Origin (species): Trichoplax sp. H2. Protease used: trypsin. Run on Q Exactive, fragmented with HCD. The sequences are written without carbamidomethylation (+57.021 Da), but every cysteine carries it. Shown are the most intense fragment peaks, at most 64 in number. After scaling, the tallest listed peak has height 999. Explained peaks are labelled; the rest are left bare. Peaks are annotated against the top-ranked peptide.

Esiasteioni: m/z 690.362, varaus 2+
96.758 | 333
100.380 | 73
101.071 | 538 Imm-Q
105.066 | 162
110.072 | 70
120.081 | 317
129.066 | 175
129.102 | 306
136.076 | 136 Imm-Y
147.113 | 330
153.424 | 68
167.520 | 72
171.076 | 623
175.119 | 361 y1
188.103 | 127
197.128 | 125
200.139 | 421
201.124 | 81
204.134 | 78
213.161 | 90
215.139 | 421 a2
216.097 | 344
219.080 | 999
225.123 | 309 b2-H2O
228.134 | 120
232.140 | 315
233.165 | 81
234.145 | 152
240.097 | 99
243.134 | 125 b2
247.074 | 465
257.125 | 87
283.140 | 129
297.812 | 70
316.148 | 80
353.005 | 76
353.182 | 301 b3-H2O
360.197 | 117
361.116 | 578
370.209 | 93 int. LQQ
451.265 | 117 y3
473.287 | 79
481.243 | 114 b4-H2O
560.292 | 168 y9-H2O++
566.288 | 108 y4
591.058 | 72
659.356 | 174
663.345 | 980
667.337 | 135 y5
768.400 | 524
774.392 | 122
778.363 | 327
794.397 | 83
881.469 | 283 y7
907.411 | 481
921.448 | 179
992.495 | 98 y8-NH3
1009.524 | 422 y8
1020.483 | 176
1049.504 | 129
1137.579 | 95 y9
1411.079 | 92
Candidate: ELQQLTTDYLR (99%)
Formula: C60H98N16O21
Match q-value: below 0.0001
Protein: Pericentriolar material 1 protein C-terminal domain-containing protein (TRIADDRAFT_62202, B3SD46)
Residues: 850-860